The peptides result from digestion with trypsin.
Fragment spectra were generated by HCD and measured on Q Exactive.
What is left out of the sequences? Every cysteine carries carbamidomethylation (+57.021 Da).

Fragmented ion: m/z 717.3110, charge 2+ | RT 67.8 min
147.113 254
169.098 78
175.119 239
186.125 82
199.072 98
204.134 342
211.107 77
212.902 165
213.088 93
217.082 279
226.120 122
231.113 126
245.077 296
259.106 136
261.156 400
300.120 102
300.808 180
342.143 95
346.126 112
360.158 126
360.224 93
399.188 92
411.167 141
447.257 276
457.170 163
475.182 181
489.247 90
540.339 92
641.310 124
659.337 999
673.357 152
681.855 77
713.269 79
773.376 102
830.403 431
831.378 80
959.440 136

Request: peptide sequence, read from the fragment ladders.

Precursor neutral mass is 1432.607 Da (m/z 717.3110, charge state 2+).

Start at 19.018 (water plus a proton) and follow the y series from the C-terminus:
y1 147.113: +128.095 = K
y2 261.156: +114.043 = N
y3 360.224: +99.068 = V
y4 447.257: +87.033 = S
y6 659.337: +212.080 = a gap that may be D + P (this step gives no order)
y7 773.376: +114.039 = N
y8 830.403: +57.027 = G
y9 959.440: +129.037 = E
From the final y ion to the full peptide (MH+): 474.17 = a stretch of undetermined residues

b ladder, starting at 1.007 for a proton, read from the N-terminus:
b2 259.106: +258.099 = a gap consistent with E + E
b3 360.158: +101.052 = T
b4 475.182: +115.024 = D

So far the sequence reads [gap 258.099]TDEGN[gap 212.080]SVNK, with masses in place of the unread parts.

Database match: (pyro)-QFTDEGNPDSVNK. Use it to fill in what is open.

The gap of 258.099 is (pyro)-QF, calculated 258.100.
The gap of 212.080 is PD, calculated 212.080.
Its calculated mass is 1432.611 Da, and the precursor gives 1432.607.

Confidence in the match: confident
Peaks accounted for: 147.11 -> y1; 199.07 -> internal TD-18; 213.09 -> internal PD; 217.08 -> internal TD; 231.11 -> a2; 245.08 -> internal DE; 259.11 -> b2; 261.16 -> y2; 300.12 -> internal PDS; 342.14 -> b3-18; 346.13 -> internal TDE; 360.16 -> b3; 360.22 -> y3; 399.19 -> internal PDSV; 447.26 -> y4; 457.17 -> b4-18; 475.18 -> b4; 659.34 -> y6; 773.38 -> y7; 830.40 -> y8; 959.44 -> y9